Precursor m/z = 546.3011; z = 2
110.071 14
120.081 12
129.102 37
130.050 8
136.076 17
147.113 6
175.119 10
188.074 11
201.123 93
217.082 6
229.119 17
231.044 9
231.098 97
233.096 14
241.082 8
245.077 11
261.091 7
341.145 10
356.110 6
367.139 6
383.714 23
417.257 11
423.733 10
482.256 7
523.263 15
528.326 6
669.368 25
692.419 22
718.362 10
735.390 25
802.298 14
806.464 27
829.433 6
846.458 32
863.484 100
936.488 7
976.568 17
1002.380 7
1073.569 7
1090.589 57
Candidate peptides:
- DLGNFKRNK [0.99]
Theoretical neutral mass: 1090.5883 Da; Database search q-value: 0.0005; Taxon: Homo sapiens; Order taken from the database: F5-K6, R7-N8
Fragment matches: 120.081 = immonium F, 129.102 = y1-H2O+, 147.113 = y1+, 201.123 = a2+, 229.119 = b2+, 417.257 = y3+, 423.733 = y7-NH3++, 528.326 = y4-NH3+, 692.419 = y5+, 806.464 = y6+, 846.458 = y7-NH3+, 863.484 = y7+, 976.568 = y8+

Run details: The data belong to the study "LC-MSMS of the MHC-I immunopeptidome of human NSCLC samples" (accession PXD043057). Species: Homo sapiens. The analysis was done without digesting the sample with a protease. Spectra were acquired on orbitrap.